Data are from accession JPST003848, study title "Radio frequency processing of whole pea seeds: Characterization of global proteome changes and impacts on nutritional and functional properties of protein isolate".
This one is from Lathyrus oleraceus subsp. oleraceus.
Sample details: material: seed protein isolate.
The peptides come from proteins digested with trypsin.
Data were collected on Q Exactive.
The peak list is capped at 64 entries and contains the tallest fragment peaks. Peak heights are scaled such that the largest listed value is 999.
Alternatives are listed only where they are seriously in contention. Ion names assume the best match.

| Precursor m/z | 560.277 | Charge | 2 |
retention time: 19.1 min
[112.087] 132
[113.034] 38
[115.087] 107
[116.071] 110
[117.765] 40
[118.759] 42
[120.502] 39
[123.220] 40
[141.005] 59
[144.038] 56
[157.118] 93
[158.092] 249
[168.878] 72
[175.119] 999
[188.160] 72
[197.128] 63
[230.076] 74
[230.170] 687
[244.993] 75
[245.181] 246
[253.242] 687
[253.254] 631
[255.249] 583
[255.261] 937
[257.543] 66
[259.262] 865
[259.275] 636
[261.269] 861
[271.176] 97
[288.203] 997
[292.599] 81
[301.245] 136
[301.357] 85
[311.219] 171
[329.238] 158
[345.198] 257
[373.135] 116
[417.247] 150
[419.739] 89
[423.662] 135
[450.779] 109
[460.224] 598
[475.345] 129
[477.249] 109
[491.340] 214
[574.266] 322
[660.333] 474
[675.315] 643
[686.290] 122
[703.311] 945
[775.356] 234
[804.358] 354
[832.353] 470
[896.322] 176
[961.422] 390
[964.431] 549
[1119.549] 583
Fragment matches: 175.12 (y1), 288.20 (y2), 417.25 (y3), 660.33 (y5), 775.36 (y6), 345.20 (b1), 460.22 (b2), 574.27 (b3), 703.31 (b4), 832.35 (b5), 158.09 (y1-NH3), 271.18 (y2-NH3), 686.29 (b4-NH3), 675.32 (a4), 804.36 (a5), 1119.55 (prec), 373.14 (internal NEE), 112.09 (immonium R-NH3), 230.17 (tag ion)
Match: [+229.1629]-DDNEELR (very high)
Mods: a TMT 6/10/11-plex tag on the N-terminus | Formula: C42[13C]4H75N12[15N]O19 | Share of listed intensity explained: 48% | Cleavages seen: 6 of 6 | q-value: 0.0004 | Order not shown by the fragments: none